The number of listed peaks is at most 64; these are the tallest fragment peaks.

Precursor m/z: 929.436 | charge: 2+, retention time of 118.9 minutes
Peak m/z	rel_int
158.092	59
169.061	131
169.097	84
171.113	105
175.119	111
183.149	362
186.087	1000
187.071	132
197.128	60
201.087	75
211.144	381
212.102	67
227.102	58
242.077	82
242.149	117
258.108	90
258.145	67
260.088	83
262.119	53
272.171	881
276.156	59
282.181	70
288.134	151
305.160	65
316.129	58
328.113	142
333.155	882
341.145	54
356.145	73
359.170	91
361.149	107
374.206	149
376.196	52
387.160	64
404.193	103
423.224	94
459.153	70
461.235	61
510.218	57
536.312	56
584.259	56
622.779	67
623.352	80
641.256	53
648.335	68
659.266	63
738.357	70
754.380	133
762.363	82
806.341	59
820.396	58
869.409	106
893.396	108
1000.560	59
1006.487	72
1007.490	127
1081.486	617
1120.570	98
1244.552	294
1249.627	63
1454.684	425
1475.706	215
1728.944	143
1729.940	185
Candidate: ANFAPIYPDDMSLFEK
Assignment confidence: 0.99
Elemental formula: C86H124N18O26S
Monoisotopic mass: 1856.8655 Da
Matched intensity: 58%
Bonds covered: 10 of 15
Species: Ruegeria pomeroyi
Stretches of unproven order: A1-N2, P5-I6, P8-D9, M11-S12, E15-K16
Ions assigned: a2 = 158.092 | b2-NH3 = 169.061 | int. AP = 169.097 | int. PI-CO = 183.149 | b2 = 186.087 | int. PI = 211.144 | y2-H2O = 258.145 | int. NF = 262.119 | y2 = 276.156 | int. API = 282.181 | a3 = 305.160 | b3-NH3 = 316.129 | int. PDD = 328.113 | b3 = 333.155 | int. PIY = 374.206 | a4 = 376.196 | b4 = 404.193 | y3 = 423.224 | int. PDDM = 459.153 | y4 = 536.312 | y10^2 = 622.779 | int. PDDMSL = 659.266 | y6 = 754.380 | y7 = 869.409 | y9 = 1081.486 | y10 = 1244.552 | y12 = 1454.684

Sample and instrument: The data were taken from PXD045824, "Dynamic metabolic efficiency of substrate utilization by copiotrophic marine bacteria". Species in the dataset: Alteromonas macleodii and Ruegeria pomeroyi DSS-3. Sample conditions: strain: DSS-3; material: cells; medium: acetate. Enzyme: trypsin. Acquisition was done on Orbitrap Fusion.